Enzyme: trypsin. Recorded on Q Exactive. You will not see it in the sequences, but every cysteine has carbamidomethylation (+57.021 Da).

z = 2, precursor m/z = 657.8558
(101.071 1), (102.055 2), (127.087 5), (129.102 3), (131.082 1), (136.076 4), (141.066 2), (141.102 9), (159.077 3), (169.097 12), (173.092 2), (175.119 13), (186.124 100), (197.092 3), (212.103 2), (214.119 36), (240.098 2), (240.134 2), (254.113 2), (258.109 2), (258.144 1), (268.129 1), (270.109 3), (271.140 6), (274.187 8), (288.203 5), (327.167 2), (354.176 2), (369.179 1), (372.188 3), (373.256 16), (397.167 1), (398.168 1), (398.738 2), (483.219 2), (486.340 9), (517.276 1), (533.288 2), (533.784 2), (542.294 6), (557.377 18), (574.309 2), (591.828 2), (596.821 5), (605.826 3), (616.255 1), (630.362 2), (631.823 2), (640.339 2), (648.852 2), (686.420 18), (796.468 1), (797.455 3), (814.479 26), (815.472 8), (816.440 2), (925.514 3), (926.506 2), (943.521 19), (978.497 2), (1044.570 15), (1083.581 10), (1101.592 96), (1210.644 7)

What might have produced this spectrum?
NVGTEQEAIVVR
Certainty: confident, 99%

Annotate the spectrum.
175.119 y1, 274.187 y2, 373.256 y3, 486.340 y4, 557.377 y5, 686.420 y6, 814.479 y7, 943.521 y8, 1044.570 y9, 1101.592 y10, 214.119 b2, 271.140 b3, 372.188 b4, 796.468 y7-H2O, 797.455 y7-NH3, 398.738 y7-H2O++, 925.514 y8-H2O, 1083.581 y10-H2O, 542.294 y10-H2O++, 591.828 y11-H2O++, 197.092 b2-NH3, 254.113 b3-NH3, 354.176 b4-H2O, 483.219 b5-H2O, 186.124 a2, 648.852 precursor-H2O++, 131.082 GT-CO internal, 141.066 GT-H2O internal, 159.077 GT internal, 240.098 EQ-H2O internal, 240.134 VGT-H2O internal, 258.109 EQ internal, 258.144 VGT internal, 101.071 imm. Q, 102.055 imm. E

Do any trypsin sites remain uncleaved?
Missed sites: 0.

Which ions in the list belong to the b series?
b2, b3 and b4.

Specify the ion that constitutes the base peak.
At m/z 186.124 the ion is a2, which denotes the first 2 residues (NV), charge 1+, minus CO.

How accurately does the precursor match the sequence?
The error is +2.4 ppm relative to the theoretical m/z of 657.8542.